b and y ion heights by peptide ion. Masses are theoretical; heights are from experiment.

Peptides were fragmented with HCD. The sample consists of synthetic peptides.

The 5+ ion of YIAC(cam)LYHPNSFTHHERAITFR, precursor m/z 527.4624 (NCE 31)
175.119   59 <y1> / 277.155   113 <b2> / 322.187   11 <y2> / 343.858   20 <y8+++> / 382.232   32 <y6++> /
389.544   17 <y9+++> / 423.227   33 <y10+++> / 423.235   33 <y3> / 446.754   22 <y7++> / 472.249   13 <y11+++> /
501.260   21 <y12+++> / 508.222   14 <b4> / 515.283   100 <y8++> / 539.274   18 <y13+++> / 571.625   300 <y14+++> /
583.812   99 <y9++> / 607.356   14 <y5> / 617.312   296 <y15+++> / 621.307   17 <b5> / 634.336   110 <y10++> /
671.666   116 <y16+++> / 707.871   57 <y11++> / 709.361   305 <y17+++> / 751.387   99 <y12++> / 762.704   294 <y18+++> /
771.372   9 <b19+++> / 786.383   148 <y19+++> / 808.408   125 <y13++> / 856.934   1000 <y14++> / 925.464   99 <y15++> /
1006.996   32 <y16++>

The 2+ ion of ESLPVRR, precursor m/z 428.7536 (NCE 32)
175.119   859 <y1> / 217.082   393 <b2> / 264.174   1000 <y4++> / 320.716   332 <y5++> / 330.166   33 <b3> /
331.220   41 <y2> / 364.232   978 <y6++> / 430.288   68 <y3> / 527.341   897 <y4> / 640.425   75 <y5> /
682.388   240 <b6> / 727.457   38 <y6>

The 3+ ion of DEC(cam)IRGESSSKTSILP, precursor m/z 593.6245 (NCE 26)
116.071   1000 <y1> / 229.155   100 <y2> / 245.077   58 <b2> / 405.107   56 <b3> / 518.192   12 <b4> /
625.278   16 <b11++> / 674.293   44 <b5> / 675.801   33 <b12++> / 687.883   39 <y13++> / 719.317   74 <b13++> /
767.898   107 <y14++> / 775.859   402 <b14++> / 832.401   347 <b15++> / 832.420   347 <y15++> / 860.357   100 <b7> /
947.389   77 <b8> / 1034.421   61 <b9> / 1121.453   96 <b10> / 1249.548   17 <b11>

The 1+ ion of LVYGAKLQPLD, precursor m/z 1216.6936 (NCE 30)
213.160   103 <b2> / 344.182   48 <y3> / 376.223   34 <b3> / 433.245   105 <b4> / 504.282   245 <b5> /
632.377   239 <b6> / 713.419   124 <y6> / 745.461   783 <b7> / 784.456   42 <y7> / 841.478   60 <y8> /
873.519   1000 <b8> / 1004.541   60 <y9> / 1083.656   102 <b10>

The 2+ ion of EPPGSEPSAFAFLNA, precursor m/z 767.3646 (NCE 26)
204.098   556 <y2> / 227.103   25 <b2> / 317.182   237 <y3> / 464.250   79 <y4> / 468.209   98 <b5> /
535.287   40 <y5> / 597.251   118 <b6> / 682.356   36 <y6> / 781.336   17 <b8> / 852.373   232 <b9> /
937.478   113 <y9> / 999.442   278 <b10> / 1070.479   1000 <b11> / 1217.547   786 <b12> / 1330.631   389 <b13>

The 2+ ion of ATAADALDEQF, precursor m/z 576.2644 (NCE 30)
166.086   1000 <y1> / 173.092   182 <b2> / 244.129   113 <b3> / 294.145   189 <y2> / 315.166   124 <b4> /
430.193   203 <b5> / 501.230   236 <b6> / 614.314   152 <b7> / 651.298   55 <y5> / 729.341   190 <b8> /
858.384   66 <b9>

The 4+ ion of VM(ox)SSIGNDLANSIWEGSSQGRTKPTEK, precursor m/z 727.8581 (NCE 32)
147.113   47 <y1> / 247.111   122 <b2> / 276.155   20 <y2> / 334.143   42 <b3> / 377.203   15 <y3> /
421.175   47 <b4> / 474.256   161 <y4> / 530.934   32 <y14+++> / 534.259   96 <b5> / 566.309   14 <y10++> /
591.281   22 <b6> / 609.826   34 <y11++> / 638.336   337 <y12++> / 702.857   341 <y13++> / 705.324   41 <b7> /
795.897   1000 <y14++> / 820.351   289 <b8> / 852.439   224 <y15++> / 878.426   27 <b25+++> / 895.955   166 <y16++> /
933.435   37 <b9> / 952.977   251 <y17++> / 988.495   184 <y18++> / 1004.472   32 <b10> / 1118.515   31 <b11> /
1205.547   22 <b12> / 1275.665   45 <y12> / 1404.708   19 <y13>

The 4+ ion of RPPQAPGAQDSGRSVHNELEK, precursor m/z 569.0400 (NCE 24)
147.113   22 <y1> / 240.140   116 <b4++> / 254.161   43 <b2> / 275.658   99 <b5++> / 276.155   32 <y2> /
324.185   53 <b6++> / 352.696   32 <b7++> / 385.196   13 <y6++> / 388.214   96 <b8++> / 389.239   12 <y3> /
419.218   12 <y11+++> / 452.243   26 <b9++> / 457.560   10 <y12+++> / 479.272   150 <b4> / 500.246   63 <y13+++> /
509.757   19 <b10++> / 523.925   39 <y14+++> / 547.945   49 <b16+++> / 550.310   400 <b5> / 553.273   17 <b11++> /
575.283   1000 <y16+++> / 584.807   25 <y10++> / 598.962   65 <y17+++> / 628.323   82 <y11++> / 628.974   15 <b18+++> /
632.325   20 <y5> / 674.000   19 <y19+++> / 685.837   216 <y12++> / 703.350   10 <b14++> / 704.384   64 <b7> /
706.351   27 <y20+++> / 709.682   57 <b20+++> / 749.866   175 <y13++> / 752.884   33 <b15++> / 769.384   13 <y6> /
775.421   46 <b8> / 785.384   42 <y14++> / 813.895   154 <y15++> / 862.422   395 <y16++> / 897.940   53 <y17++> /
1018.506   12 <b10>

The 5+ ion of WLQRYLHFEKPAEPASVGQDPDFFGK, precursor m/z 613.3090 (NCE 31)
147.113   82 <y1> / 204.134   234 <y2> / 300.171   13 <b2> / 351.203   262 <y3> / 355.679   850 <y6++> /
413.193   90 <y7++> / 498.271   271 <y4> / 499.272   214 <b7++> / 500.270   32 <b11+++> / 523.949   11 <b12+++> /
566.963   28 <b13+++> / 572.806   44 <b8++> / 599.314   74 <b14+++> / 613.298   636 <y5> / 622.993   199 <b15+++> /
637.327   133 <b9++> / 652.004   504 <b16+++> / 685.027   124 <b17+++> / 701.375   58 <b10++> / 704.034   78 <b18+++> /
710.351   1000 <y6> / 747.394   40 <b5> / 749.901   18 <b11++> / 785.062   26 <b20+++> / 785.420   90 <b12++> /
825.378   231 <y7> / 849.941   220 <b13++> / 860.478   84 <b6> / 933.986   83 <b15++> / 977.502   159 <b16++> /
997.537   83 <b7> / 1010.458   16 <y9> / 1027.036   47 <b17++> / 1055.547   25 <b18++> / 1144.605   25 <b8> /
1273.648   35 <b9>